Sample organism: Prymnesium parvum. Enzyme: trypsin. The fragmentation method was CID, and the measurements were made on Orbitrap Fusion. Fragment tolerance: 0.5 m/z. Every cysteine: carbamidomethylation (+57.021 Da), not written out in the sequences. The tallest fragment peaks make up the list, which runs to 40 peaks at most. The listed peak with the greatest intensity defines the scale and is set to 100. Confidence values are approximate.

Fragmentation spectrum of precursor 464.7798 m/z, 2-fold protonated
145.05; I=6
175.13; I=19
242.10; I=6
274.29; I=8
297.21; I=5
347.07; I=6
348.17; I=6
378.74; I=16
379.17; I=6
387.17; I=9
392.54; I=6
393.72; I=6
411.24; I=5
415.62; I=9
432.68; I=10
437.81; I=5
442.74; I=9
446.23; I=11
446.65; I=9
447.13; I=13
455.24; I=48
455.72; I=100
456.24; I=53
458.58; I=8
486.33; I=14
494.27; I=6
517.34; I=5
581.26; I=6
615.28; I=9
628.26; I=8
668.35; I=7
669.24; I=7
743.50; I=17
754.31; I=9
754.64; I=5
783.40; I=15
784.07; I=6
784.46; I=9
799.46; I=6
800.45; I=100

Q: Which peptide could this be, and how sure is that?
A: KGQEVLVR
Est. probability: 0.99

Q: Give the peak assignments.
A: 175.13 -> y1+; 274.29 -> y2+; 387.17 -> y3+; 486.33 -> y4+; 615.28 -> y5+; 743.50 -> y6+; 800.45 -> y7+; 754.31 -> b7+; 783.40 -> y7-NH3+; 297.21 -> b3-NH3+; 455.72 -> precursor-H2O++

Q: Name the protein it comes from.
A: Anoctamin transmembrane domain-containing protein (AB1Y20_020382, A0AB34JXU6), residues 501 to 508.

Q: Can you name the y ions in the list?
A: y1, y2, y3, y4, y5, y6 and y7.

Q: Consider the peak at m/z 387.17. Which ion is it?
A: Ion y3+ is the peak at m/z 387.17: the last 3 residues (LVR), charge 1+.